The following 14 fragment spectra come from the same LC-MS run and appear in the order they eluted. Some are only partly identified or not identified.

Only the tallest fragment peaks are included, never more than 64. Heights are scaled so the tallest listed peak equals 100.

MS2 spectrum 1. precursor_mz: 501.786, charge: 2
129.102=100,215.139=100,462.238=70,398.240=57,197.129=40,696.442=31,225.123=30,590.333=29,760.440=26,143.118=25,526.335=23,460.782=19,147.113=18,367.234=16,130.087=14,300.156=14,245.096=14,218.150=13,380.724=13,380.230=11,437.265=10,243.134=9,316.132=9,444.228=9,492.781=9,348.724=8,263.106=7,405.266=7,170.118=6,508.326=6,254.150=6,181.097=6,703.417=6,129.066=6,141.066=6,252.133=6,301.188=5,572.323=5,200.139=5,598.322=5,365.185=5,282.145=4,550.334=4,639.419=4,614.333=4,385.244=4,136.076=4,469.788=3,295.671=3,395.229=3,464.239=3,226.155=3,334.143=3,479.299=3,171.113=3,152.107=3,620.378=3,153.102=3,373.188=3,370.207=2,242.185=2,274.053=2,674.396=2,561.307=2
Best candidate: not identified

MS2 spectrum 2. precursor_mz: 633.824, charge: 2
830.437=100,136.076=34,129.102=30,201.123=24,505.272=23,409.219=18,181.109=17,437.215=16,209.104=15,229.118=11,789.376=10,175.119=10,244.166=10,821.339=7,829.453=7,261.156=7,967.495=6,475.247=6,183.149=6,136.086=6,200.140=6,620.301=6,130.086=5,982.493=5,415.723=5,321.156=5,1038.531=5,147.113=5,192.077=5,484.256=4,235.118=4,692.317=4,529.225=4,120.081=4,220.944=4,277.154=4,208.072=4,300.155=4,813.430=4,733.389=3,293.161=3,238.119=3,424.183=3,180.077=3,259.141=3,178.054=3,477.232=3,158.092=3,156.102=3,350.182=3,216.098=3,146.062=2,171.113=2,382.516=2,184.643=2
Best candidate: DIAHPIN[+0.9840]TQTR
Posterior probability: 0.98
Peak identities:
mz,ion
830.437,y7
201.123,a2
505.272,y4
409.219,a4
181.109,int AH-CO
437.215,b4
209.104,int AH
229.118,b2
175.119,y1
967.495,y8
475.247,y8-H2O++
620.301,y5
415.723,y7++
1038.531,y9
484.256,y8++
235.118,int HP
300.155,b3
733.389,y6
259.141,y2-NH3
158.092,y1-NH3

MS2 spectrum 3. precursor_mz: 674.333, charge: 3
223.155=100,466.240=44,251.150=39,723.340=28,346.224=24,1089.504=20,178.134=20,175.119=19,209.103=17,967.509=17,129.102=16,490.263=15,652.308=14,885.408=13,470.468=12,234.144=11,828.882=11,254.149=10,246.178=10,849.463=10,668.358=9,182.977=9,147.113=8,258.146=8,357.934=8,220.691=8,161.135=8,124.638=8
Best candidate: HILTAHEQGATHAADGYAR at M+2
Posterior probability: 0.85
Next best: another sequence or form 0.15
Peak identities:
mz,ion
223.155,a2
466.240,y4
251.150,b2
723.340,y7
346.224,b3-H2O
1089.504,y11
175.119,y1
209.103,int AH
652.308,y6

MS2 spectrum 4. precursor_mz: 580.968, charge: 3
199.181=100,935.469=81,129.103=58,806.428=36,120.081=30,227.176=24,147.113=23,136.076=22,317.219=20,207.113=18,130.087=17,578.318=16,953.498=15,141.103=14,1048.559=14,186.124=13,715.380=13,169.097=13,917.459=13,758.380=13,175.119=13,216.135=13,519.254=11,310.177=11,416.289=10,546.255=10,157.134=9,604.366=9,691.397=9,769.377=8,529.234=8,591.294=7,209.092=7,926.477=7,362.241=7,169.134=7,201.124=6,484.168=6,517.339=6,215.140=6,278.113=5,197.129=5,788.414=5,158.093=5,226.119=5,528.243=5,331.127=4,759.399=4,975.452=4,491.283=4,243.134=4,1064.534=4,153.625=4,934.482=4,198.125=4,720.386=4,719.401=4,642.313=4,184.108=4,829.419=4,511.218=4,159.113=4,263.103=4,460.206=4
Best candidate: SKDNTIQFDISESKK at M+1
Posterior probability: 0.99
Peak identities:
mz,ion
129.103,y1-H2O
806.428,y7
120.081,imm(F)
147.113,y1
130.087,y1-NH3
578.318,y5
953.498,y8
216.135,b2
546.255,b5
691.397,y6
362.241,y3
788.414,y7-H2O
528.243,b5-H2O
331.127,int DNT
491.283,y4
1064.534,y9-NH3
198.125,b2-H2O
642.313,b6-NH3

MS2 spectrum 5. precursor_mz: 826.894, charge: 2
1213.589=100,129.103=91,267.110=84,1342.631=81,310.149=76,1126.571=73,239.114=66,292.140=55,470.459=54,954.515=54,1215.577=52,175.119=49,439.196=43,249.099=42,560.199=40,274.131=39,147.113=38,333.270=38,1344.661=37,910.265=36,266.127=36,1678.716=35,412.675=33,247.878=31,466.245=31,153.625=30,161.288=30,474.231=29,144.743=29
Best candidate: ATHESGDTVSMVVYR at M+1
Posterior probability: 0.90
Peak identities:
mz,ion
1213.589,y11
1342.631,y12
310.149,b3
1126.571,y10
292.140,b3-H2O
954.515,y8
175.119,y1
439.196,b4

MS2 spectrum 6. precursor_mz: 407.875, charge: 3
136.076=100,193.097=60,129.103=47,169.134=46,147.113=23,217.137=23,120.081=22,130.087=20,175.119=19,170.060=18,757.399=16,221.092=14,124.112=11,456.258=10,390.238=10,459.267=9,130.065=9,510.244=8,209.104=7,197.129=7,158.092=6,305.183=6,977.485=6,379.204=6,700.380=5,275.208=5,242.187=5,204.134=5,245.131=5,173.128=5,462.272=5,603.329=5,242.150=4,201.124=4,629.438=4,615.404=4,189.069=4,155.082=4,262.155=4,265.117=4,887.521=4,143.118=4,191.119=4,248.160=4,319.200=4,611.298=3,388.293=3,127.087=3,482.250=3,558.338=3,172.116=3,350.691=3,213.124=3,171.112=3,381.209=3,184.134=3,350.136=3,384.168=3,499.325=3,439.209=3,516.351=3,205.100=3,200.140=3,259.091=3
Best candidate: IMGYGPFHATK
Posterior probability: 0.99
Peak identities:
mz,ion
136.076,imm(Y)
129.103,y1-H2O
147.113,y1
217.137,a2
120.081,imm(F)
130.087,y1-NH3
757.399,y7
456.258,y4
977.485,y9
379.204,y7++
700.380,y6
245.131,b2
603.329,y5
248.160,y2
319.200,y3
350.691,y6++
439.209,int GPFH

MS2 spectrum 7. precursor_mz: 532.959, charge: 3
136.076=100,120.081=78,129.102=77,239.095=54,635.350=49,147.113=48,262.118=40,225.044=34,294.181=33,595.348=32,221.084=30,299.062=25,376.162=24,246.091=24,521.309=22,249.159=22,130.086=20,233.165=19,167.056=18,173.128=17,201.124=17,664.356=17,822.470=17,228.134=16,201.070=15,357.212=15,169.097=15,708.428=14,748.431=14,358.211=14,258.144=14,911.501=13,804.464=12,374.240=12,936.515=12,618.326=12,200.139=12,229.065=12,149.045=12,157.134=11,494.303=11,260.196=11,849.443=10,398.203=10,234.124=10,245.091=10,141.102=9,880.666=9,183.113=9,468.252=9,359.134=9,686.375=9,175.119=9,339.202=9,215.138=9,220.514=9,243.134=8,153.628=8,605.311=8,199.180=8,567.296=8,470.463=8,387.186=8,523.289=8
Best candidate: VKETVEYINFNIK
Posterior probability: 0.75
Next best: another sequence or form 0.25
Peak identities:
mz,ion
136.076,imm(Y)
120.081,imm(F)
129.102,y1-H2O
635.350,y5
147.113,y1
376.162,int NFN
521.309,y4
130.086,y1-NH3
357.212,b3
748.431,y6
911.501,y7
374.240,y3
618.326,y5-NH3
260.196,y2
849.443,b7
686.375,b6
339.202,b3-H2O

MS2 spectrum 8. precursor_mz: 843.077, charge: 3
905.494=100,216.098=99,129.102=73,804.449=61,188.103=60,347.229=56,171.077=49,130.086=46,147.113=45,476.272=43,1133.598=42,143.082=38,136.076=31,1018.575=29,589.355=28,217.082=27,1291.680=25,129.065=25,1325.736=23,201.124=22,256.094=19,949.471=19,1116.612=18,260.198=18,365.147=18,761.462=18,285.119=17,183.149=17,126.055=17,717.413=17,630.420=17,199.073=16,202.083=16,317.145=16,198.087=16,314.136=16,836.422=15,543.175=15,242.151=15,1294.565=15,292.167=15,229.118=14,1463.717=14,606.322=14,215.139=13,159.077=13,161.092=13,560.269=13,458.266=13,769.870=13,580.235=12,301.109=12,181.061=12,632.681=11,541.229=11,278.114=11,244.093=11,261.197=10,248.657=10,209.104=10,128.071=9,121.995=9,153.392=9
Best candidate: no peptide assigned

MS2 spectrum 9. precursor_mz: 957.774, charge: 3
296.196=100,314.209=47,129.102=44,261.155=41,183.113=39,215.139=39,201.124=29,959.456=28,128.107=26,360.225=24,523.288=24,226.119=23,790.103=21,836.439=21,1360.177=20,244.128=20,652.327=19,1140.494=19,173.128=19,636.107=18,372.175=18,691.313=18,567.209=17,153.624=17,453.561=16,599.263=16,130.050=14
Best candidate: VTLVFN[+0.9840]KEM[+15.9949]DSGTLNDEGSYEYVNK at M+2
Posterior probability: 0.40
Next best: VTLVFNKEM[+15.9949]DSGTLN[+0.9840]DEGSYEYVNK at M+2 0.40; VTLVFNKEM[+15.9949]DSGTLNDEGSYEYVNK at M+3 0.05
Peak identities for the first candidate:
mz,ion
296.196,b3-H2O
314.209,b3
129.102,y1-H2O
261.155,y2
183.113,b2-H2O
215.139,int TL
201.124,b2
959.456,y8
360.225,y3
523.288,y4
244.128,y2-NH3
652.327,y5
173.128,a2

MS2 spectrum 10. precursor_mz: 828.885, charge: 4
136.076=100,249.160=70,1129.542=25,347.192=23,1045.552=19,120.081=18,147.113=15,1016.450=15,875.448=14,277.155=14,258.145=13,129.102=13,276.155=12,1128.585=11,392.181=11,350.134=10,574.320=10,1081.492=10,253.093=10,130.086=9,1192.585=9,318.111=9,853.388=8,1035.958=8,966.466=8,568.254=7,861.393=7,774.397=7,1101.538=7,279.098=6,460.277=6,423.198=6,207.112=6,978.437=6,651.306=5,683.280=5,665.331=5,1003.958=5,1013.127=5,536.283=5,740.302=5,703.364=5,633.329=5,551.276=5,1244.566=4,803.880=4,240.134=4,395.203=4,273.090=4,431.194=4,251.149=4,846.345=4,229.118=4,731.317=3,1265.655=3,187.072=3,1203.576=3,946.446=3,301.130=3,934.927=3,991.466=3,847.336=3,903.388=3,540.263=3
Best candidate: IYDAMLHDGLIDSFN[+0.9840]NYHM[+15.9949]GITAENIAEK
Posterior probability: 0.85
Next best: IYDAMLHDGLIDSFNN[+0.9840]YHM[+15.9949]GITAENIAEK 0.10
Peak identities for the first candidate:
mz,ion
136.076,imm(Y)
249.160,a2
1129.542,b10
347.192,y3
1045.552,y10
120.081,imm(F)
147.113,y1
1016.450,b9
875.448,y8
277.155,b2
258.145,y2-H2O
129.102,y1-H2O
276.155,y2
1128.585,y11-CH4SO
392.181,b3
350.134,int YDA
574.320,y5
253.093,int HD
130.086,y1-NH3
1192.585,y11
318.111,int DAM
1035.958,y18++
861.393,y15++
774.397,y7
1101.538,a10
279.098,int YD
460.277,y4
423.198,int LHDG
978.437,y17++
665.331,y12++
1003.958,y18-CH4SO++
1013.127,b27+++
703.364,y6
633.329,y12-CH4SO++
803.880,y14++
431.194,int DAML
251.149,int LH
229.118,int ID
1265.655,y12-CH4SO
187.072,int DA
946.446,y17-CH4SO++
301.130,int YH
934.927,y16++

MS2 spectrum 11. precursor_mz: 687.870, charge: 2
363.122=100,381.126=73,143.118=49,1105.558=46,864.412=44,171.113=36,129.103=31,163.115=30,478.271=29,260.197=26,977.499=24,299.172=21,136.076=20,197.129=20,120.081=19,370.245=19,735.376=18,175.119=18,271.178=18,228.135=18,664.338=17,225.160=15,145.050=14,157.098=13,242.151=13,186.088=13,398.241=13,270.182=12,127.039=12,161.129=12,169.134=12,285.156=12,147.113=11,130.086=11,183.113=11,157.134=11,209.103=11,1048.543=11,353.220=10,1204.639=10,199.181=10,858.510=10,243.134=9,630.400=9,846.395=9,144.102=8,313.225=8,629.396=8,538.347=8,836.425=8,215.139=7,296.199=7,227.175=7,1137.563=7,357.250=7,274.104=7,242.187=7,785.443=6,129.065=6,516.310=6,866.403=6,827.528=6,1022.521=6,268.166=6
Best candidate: no peptide assigned

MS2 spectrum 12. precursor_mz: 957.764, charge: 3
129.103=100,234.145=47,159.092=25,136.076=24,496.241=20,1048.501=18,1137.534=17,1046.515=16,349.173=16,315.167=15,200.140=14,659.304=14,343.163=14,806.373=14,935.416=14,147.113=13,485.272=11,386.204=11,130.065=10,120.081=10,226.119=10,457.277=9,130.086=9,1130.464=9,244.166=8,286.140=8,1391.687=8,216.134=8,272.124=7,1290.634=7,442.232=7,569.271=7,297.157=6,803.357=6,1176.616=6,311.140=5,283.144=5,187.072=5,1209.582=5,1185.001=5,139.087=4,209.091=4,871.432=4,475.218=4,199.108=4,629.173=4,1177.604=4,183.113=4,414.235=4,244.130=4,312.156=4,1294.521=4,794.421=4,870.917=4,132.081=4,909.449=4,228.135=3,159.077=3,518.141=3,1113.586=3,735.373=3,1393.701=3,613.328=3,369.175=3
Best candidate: AKDAVQDDDGDYWTNKLEFYFDSK at M+1
Posterior probability: 0.99
Peak identities:
mz,ion
129.103,y1-H2O
234.145,y2
159.092,imm(W)
136.076,imm(Y)
496.241,y4
1048.501,y8
349.173,y3
315.167,b3
200.140,b2
659.304,y5
343.163,int VQD
806.373,y6
935.416,y7
147.113,y1
485.272,b5
386.204,b4
120.081,imm(F)
457.277,a5
130.086,y1-NH3
1130.464,b11
286.140,int DAV
1391.687,y11
216.134,y2-H2O
1290.634,y10
297.157,b3-H2O
311.140,int FY
283.144,int FY-CO
187.072,int DA
1185.001,y19-NH3++
183.113,b2-NH3
414.235,int KDAV
244.130,int KD
870.917,y13++
228.135,int VQ
159.077,int DA-CO
613.328,b6
369.175,b4-NH3

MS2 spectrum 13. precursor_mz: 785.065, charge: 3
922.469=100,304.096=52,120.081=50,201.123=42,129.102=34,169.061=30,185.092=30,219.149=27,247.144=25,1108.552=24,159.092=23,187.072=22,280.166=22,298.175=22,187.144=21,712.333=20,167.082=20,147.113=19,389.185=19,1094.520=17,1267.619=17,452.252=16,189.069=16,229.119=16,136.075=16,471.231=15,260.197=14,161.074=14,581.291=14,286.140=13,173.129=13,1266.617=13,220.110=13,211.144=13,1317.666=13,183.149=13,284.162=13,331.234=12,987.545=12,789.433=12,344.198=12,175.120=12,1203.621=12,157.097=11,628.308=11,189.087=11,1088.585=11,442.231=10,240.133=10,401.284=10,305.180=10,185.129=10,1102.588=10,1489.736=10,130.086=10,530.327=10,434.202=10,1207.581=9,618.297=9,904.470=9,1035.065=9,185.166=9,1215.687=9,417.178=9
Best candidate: GMDIVFVTTANTDEEAKELLR at M+1
Posterior probability: 0.99
Peak identities:
mz,ion
304.096,b3
120.081,imm(F)
389.185,a4
189.069,b2
161.074,a2
1317.666,y11
987.545,y8
175.120,y1
1203.621,y10
401.284,y3
1102.588,y9
1489.736,y13
530.327,y4
417.178,b4

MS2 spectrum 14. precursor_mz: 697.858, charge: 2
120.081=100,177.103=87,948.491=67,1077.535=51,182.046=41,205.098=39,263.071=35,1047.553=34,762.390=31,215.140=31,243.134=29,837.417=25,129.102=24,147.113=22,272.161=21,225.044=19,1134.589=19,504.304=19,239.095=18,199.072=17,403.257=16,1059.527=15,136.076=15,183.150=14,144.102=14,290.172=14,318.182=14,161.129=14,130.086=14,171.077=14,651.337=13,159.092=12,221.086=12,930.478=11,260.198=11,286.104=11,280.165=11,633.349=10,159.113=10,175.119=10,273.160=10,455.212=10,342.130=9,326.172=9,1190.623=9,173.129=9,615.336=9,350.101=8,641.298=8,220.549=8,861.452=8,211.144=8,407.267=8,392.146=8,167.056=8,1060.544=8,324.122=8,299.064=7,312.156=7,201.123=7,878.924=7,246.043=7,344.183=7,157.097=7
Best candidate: GFIESVEETLE[+14.0157]K
Posterior probability: 0.90
Peak identities:
mz,ion
120.081,imm(F)
177.103,a2
948.491,y8
1077.535,y9
205.098,b2
762.390,y6
215.140,int TL
243.134,int IE
129.102,y1-H2O
147.113,y1
272.161,y2-H2O
504.304,y4
403.257,y3
1059.527,y9-H2O
290.172,y2
318.182,b3
130.086,y1-NH3
930.478,y8-H2O
633.349,y5
326.172,int ETL-H2O
1190.623,y10
615.336,y5-H2O
861.452,y7
344.183,int ETL

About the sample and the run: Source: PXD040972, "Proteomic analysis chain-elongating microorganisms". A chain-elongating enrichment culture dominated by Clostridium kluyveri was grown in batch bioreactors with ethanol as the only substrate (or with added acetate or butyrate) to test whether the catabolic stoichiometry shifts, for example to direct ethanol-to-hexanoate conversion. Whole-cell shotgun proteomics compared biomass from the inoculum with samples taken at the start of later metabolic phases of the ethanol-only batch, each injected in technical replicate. Sample details: organism: Clostridium kluyveri-dominated enrichment culture; material: cell pellet; medium: mineral medium. Proteins were proteolysed with trypsin. Mass spectrometer: Q Exactive. Fragmentation method: HCD.